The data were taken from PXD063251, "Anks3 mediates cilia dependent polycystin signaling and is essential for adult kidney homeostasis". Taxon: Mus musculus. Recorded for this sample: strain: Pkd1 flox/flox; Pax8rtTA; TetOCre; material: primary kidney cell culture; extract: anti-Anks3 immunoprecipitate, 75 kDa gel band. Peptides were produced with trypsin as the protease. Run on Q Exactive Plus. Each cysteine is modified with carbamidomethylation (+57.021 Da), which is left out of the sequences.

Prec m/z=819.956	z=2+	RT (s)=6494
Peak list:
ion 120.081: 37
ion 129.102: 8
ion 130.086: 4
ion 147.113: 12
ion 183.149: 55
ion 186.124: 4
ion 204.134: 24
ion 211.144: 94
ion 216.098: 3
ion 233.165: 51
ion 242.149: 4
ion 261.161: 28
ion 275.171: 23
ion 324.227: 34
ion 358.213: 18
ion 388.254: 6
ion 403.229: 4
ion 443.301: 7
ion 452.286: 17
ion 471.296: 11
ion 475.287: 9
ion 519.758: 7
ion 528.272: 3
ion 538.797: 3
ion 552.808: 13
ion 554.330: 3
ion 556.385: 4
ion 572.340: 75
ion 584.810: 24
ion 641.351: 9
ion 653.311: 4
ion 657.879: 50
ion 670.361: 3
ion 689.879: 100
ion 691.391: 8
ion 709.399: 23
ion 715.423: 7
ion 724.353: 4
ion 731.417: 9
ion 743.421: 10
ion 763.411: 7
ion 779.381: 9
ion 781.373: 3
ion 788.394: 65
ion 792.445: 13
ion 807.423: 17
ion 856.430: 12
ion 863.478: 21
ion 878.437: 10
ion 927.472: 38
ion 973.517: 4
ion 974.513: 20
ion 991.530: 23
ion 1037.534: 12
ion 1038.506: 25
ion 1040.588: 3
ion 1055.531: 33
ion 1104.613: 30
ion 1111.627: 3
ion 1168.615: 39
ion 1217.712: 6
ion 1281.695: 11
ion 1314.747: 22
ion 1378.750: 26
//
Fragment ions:
- y1 +K, 147.113
- y2 +G, 204.134
- y3 +A, 275.171
- y4 +L, 388.254
- y5 +S, 475.287
- y6 +P, 572.340
- y7 +H, 709.399
- y8 +M[Oxidation], 856.430
- y9 +A, 927.472
- y10 +Q, 1055.531
- y10²⁺, 528.272
- y11 +I, 1168.615
- y11²⁺, 584.810
- y12 +L, 1281.695
- y12²⁺, 641.351
- y13 +P, 1378.750
- y13²⁺, 689.879
- y14²⁺ +F, 763.411
- b2 +LF, 261.161
- b3 +P, 358.213
- b4 +L, 471.296
- y1-H2O, 129.102
- y1-NH3, 130.086
- y2-H2O, 186.124
- y6-H2O, 554.330
- y7-H2O, 691.391
- y9-CH4SO, 863.478
- y10-CH4SO, 991.530
- y10-NH3, 1038.506
- y10-NH3²⁺, 519.758
- y11-CH4SO, 1104.613
- y11-CH4SO²⁺, 552.808
- y13-CH4SO, 1314.747
- y13-CH4SO²⁺, 657.879
- y14-CH4SO²⁺, 731.417
- a2, 233.165
- a4, 443.301
- int(PL-CO), 183.149
- int(PL), 211.144
- int(IQ), 242.149
- int(PLI), 324.227
- int(PLIQ), 452.286
- int(PLIQAM[Oxidation]), 670.361
- immonium F, 120.081
Proposed sequence: LFPLIQAM[Oxidation]HPSLAGK
Confidence in the match: 99%
Competing matches: none close
Modifications: oxidation on M8
Molecular formula: C76H123N19O19S
Cleavages seen: 14 of 14
Protein: Polyadenylate-binding protein 1 (Pabpc1, P29341)
Protein positions: 566-580
Organism: Mus musculus
Precursor neutral mass: 1637.897 Da
Residues whose order the peaks leave open: none